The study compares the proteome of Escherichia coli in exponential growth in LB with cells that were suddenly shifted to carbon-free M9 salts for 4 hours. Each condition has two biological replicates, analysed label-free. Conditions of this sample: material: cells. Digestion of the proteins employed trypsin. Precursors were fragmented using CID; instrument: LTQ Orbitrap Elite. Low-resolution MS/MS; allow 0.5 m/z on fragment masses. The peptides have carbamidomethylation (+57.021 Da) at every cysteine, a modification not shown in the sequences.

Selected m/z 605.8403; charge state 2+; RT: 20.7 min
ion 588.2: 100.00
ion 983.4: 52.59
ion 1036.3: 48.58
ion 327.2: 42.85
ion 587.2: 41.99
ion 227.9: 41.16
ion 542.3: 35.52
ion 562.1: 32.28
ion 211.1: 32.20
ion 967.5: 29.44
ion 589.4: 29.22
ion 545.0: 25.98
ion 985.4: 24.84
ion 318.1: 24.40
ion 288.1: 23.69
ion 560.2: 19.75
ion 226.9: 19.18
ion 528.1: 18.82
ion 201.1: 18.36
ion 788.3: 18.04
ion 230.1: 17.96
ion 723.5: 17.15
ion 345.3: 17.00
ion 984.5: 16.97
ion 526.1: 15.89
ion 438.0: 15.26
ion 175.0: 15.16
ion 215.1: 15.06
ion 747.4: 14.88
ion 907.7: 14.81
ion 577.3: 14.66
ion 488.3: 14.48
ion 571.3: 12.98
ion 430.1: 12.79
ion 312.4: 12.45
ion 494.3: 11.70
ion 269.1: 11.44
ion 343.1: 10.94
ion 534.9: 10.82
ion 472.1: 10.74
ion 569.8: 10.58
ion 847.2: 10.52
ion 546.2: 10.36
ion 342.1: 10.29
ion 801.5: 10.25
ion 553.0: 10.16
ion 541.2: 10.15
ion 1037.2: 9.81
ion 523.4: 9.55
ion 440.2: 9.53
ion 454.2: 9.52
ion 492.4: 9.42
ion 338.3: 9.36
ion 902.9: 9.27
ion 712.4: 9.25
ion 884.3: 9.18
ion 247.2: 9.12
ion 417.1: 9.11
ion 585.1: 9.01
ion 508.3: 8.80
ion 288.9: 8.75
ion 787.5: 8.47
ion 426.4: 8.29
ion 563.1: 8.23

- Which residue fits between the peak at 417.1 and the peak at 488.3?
  Observed 71.2, residue mass 71.0, matched to alanine (A).

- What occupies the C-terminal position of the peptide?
  R (arginine).

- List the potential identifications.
  ARPVNNAALER 99%

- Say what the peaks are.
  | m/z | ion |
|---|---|
| 175.0 | y(1) |
| 211.1 | b(2)-NH3 |
| 227.9 | b(2) |
| 417.1 | y(3) |
| 488.3 | y(4) |
| 541.2 | y(5)-H2O |
| 983.4 | y(9) |
| 984.5 | y(9) isotope |
| 1036.3 | b(10) |
| 1037.2 | b(10) isotope |

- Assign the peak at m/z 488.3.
  Identity of m/z 488.3: y(4) - the last 4 residues (ALER), charge 1+.

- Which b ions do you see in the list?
  b2 and b10.

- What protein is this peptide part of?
  DNA polymerase III subunit tau (dnaX, P06710), residues 439 to 449.

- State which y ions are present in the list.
  y1, y3, y4 and y9.